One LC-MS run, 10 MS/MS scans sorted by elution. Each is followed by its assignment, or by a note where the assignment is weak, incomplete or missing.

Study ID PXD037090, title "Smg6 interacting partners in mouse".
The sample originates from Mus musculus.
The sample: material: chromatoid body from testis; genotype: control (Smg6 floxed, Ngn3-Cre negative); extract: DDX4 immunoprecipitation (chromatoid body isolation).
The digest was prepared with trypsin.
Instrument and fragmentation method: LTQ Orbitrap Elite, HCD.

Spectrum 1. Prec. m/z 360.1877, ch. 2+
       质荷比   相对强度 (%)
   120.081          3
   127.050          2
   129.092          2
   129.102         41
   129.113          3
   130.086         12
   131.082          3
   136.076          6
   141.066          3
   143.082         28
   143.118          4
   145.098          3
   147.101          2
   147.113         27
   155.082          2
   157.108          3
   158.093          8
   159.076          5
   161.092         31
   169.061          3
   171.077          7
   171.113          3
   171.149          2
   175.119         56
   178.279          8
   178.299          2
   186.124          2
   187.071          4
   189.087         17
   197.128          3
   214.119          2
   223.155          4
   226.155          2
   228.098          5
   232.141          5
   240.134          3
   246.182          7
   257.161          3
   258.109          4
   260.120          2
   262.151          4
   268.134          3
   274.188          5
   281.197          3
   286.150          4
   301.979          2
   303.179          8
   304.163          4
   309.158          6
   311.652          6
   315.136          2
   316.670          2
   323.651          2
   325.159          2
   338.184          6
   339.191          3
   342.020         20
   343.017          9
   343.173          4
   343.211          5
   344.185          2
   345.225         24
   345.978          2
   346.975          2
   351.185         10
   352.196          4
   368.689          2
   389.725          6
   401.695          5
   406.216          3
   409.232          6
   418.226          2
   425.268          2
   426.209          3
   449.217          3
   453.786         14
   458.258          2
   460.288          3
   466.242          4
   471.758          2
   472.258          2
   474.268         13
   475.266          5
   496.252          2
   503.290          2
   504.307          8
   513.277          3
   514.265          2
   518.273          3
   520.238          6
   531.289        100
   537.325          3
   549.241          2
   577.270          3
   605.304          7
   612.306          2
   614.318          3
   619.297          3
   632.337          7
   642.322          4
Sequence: STGEAVR
Confidence: 95%
Modified residues: none; Calculated monoisotopic mass: 718.3610 Da; Cleavages seen: 6 of 6; Order not shown by the fragments: none
Peak labels: 175.119 y1 | 274.188 y2 | 345.225 y3 | 474.268 y4 | 531.289 y5 | 632.337 y6 | 316.670 y6²⁺ | 189.087 b2 | 157.108 y1-H2O | 158.093 y1-NH3 | 257.161 y2-NH3 | 513.277 y5-H2O | 514.265 y5-NH3 | 171.077 b2-H2O | 228.098 b3-H2O | 161.092 a2 | 351.185 precursor-H2O²⁺ | 131.082 internal TG-CO | 141.066 internal TG-H2O | 143.118 internal AV-CO | 159.076 internal TG | 169.061 internal GE-H2O | 171.113 internal AV | 187.071 internal GE | 258.109 internal GEA | 129.113 imm. R

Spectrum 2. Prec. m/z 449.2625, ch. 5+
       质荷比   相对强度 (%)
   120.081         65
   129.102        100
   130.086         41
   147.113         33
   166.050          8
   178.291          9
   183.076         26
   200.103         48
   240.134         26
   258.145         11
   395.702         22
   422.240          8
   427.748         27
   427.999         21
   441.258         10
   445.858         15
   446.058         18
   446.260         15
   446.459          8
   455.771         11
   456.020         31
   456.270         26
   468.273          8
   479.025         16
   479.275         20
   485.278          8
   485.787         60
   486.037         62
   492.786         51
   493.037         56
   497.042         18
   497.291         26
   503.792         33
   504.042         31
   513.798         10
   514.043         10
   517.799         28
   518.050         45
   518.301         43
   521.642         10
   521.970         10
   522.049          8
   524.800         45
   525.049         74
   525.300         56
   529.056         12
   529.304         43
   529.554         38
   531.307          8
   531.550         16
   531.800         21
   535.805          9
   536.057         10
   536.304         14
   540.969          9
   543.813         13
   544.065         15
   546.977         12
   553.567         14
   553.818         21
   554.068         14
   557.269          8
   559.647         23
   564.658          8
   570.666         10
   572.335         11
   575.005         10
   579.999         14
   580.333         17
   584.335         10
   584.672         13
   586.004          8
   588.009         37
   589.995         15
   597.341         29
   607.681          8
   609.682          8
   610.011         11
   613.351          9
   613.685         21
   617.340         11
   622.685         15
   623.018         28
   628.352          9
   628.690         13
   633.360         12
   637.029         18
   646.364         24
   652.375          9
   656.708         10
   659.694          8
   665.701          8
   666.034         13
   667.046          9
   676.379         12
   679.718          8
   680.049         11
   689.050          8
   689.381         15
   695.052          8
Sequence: none found

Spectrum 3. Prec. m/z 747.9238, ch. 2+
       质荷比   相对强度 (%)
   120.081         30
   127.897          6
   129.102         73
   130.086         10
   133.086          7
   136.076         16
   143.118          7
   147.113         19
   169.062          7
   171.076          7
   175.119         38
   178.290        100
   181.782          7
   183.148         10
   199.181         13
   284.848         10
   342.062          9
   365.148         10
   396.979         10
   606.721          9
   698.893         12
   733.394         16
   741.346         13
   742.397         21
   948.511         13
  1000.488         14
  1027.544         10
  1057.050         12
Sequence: no reliable match

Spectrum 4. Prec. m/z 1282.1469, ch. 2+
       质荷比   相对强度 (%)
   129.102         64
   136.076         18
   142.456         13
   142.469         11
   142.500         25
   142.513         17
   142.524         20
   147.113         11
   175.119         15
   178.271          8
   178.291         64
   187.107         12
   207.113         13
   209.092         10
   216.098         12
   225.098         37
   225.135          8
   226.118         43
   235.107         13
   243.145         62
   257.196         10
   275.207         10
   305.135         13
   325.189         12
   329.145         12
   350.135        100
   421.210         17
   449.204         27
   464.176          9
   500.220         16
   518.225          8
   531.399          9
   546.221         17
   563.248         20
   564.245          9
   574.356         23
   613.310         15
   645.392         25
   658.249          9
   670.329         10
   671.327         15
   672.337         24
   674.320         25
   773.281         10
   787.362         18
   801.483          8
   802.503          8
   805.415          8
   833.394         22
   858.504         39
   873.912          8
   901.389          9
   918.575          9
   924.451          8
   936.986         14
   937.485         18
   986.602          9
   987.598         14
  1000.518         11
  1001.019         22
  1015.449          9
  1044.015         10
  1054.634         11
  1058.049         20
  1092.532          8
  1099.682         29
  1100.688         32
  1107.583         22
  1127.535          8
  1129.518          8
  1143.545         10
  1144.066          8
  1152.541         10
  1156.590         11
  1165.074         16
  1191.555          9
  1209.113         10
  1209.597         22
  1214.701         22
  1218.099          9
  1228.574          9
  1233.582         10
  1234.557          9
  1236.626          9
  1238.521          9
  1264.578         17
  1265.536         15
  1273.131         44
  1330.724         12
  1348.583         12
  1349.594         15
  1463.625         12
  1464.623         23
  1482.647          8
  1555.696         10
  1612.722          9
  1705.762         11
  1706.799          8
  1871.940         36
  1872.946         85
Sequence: SFDVNKPGC[Carbamidomethyl]EVDDLKGGVAGGSILK selected as M+1
Confidence: 90%
Modified residues: carbamidomethylation on C9; Calculated monoisotopic mass: 2561.2796 Da; Cleavages seen: 13 of 24; Order not shown by the fragments: S1-F2, P7-D12, G17-V18, G20-L24
Peak labels: 147.113 y1 | 574.356 y6 | 645.392 y7 | 801.483 y9 | 858.504 y10 | 986.602 y11 | 1099.682 y12 | 1214.701 y13 | 1871.940 y19 | 1000.518 y20²⁺ | 235.107 b2 | 350.135 b3 | 449.204 b4 | 563.248 b5 | 1348.583 b12 | 1463.625 b13 | 129.102 y1-H2O | 546.221 b5-NH3 | 674.320 b6-NH3 | 1143.545 b23-NH3²⁺ | 207.113 a2 | 421.210 a4 | 1273.131 precursor-NH3²⁺ | 243.145 internal KGG | 329.145 internal DVN | 658.249 internal PGC[Carbamidomethyl]EVD | 987.598 y11 isotope | 1001.019 y20²⁺ isotope | 1100.688 y12 isotope | 1349.594 b12 isotope | 1464.623 b13 isotope | 1872.946 y19 isotope

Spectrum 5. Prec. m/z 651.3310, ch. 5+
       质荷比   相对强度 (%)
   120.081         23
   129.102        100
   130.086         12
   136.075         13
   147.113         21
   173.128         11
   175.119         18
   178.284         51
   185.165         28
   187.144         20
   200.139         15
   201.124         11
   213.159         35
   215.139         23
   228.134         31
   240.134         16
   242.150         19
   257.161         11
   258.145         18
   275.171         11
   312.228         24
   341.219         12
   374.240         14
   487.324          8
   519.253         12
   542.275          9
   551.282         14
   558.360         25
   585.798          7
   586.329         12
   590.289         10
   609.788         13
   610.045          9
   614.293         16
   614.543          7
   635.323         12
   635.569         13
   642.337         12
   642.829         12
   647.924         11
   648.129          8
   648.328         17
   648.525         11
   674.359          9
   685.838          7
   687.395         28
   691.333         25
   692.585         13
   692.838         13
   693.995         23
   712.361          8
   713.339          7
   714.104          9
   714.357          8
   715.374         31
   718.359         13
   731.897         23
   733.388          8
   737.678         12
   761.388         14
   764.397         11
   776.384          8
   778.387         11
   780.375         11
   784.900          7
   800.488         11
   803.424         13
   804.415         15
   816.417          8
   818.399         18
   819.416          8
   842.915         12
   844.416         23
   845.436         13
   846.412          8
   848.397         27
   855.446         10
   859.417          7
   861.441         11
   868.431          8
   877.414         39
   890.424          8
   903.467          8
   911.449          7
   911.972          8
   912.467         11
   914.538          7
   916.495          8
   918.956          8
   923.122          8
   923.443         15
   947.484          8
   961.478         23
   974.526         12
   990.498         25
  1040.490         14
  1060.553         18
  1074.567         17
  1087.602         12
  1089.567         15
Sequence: no reliable match

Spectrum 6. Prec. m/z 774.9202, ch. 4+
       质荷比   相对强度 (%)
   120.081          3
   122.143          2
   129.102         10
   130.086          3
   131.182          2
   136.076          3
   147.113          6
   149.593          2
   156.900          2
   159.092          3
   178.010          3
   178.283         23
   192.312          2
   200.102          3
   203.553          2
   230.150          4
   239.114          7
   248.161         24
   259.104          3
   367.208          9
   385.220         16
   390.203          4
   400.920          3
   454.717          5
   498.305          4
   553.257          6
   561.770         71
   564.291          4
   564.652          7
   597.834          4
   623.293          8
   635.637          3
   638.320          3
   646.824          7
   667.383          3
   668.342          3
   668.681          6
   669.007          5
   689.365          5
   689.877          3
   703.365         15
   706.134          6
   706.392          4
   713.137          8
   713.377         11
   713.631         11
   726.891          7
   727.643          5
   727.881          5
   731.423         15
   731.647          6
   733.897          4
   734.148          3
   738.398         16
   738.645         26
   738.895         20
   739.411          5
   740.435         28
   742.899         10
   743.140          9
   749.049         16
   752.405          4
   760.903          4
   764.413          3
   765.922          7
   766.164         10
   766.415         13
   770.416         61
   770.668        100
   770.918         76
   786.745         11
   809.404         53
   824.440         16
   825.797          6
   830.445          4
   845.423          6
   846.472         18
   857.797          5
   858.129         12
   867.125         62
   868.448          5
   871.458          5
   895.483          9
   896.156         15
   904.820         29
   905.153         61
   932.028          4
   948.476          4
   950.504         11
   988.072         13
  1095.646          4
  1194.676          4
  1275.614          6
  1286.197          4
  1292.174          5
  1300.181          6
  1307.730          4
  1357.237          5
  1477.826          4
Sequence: none found

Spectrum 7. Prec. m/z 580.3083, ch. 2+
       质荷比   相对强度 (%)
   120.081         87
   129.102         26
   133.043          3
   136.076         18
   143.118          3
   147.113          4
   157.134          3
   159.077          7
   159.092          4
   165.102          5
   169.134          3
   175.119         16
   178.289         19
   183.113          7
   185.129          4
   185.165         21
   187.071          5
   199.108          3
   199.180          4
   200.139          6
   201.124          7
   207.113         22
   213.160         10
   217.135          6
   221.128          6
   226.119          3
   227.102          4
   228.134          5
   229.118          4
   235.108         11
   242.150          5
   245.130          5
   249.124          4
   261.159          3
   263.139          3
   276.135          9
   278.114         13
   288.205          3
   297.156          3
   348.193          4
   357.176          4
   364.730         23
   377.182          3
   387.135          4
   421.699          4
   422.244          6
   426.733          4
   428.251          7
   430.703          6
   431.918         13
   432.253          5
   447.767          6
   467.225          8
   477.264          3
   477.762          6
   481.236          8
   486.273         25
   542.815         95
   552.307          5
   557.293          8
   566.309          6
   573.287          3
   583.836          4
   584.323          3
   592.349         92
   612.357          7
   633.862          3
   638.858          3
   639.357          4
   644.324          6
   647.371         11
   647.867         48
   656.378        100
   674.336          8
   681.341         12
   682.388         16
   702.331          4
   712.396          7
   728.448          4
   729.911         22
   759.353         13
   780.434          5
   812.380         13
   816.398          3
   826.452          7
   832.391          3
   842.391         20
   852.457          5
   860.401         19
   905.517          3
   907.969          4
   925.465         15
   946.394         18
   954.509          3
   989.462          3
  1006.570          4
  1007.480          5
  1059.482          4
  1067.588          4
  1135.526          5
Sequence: not identified

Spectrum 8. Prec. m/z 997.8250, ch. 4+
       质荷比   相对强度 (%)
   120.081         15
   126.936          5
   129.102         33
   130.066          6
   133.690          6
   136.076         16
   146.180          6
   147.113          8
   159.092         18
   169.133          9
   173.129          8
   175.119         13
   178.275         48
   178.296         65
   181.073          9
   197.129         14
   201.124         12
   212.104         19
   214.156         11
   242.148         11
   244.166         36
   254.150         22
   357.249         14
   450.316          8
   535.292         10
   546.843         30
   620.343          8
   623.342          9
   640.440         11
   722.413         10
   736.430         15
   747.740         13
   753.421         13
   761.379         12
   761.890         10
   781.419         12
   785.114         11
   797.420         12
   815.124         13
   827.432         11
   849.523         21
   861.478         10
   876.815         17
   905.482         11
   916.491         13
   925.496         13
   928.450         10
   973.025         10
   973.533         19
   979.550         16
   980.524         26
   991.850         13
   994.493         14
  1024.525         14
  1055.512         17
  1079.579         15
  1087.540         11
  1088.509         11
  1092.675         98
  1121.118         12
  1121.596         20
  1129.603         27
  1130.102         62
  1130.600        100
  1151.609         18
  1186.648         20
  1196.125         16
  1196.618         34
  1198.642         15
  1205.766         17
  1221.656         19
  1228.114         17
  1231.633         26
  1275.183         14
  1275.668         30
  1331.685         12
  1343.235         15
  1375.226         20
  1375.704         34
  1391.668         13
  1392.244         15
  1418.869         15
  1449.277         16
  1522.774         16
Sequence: unknown

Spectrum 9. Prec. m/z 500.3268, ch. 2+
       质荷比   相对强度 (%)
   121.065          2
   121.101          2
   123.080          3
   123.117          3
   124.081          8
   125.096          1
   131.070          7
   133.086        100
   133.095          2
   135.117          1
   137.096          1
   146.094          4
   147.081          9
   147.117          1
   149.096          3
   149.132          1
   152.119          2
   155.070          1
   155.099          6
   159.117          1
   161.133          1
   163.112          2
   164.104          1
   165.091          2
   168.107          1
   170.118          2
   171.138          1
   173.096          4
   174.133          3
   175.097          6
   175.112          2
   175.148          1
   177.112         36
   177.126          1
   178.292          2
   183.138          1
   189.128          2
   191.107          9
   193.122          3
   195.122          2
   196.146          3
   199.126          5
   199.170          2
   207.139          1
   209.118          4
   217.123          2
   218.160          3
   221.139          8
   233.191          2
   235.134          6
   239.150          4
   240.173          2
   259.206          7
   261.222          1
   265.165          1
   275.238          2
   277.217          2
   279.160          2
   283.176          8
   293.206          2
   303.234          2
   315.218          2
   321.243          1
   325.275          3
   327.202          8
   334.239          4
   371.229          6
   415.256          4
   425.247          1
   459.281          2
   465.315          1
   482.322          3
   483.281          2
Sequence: unknown

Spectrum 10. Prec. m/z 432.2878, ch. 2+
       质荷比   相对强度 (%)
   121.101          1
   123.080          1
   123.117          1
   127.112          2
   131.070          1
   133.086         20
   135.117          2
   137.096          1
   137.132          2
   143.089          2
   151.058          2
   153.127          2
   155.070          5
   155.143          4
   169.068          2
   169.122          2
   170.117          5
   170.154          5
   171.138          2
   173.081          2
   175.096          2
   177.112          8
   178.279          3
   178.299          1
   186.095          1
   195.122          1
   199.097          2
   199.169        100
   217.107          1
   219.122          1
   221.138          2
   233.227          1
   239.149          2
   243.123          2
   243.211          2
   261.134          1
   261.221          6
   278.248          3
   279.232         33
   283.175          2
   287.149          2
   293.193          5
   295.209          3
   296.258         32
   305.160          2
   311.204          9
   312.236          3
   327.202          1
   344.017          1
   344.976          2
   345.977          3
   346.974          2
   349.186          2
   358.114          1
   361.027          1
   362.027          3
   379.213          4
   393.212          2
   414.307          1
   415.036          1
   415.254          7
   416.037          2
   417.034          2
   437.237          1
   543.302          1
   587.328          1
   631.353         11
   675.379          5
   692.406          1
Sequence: unknown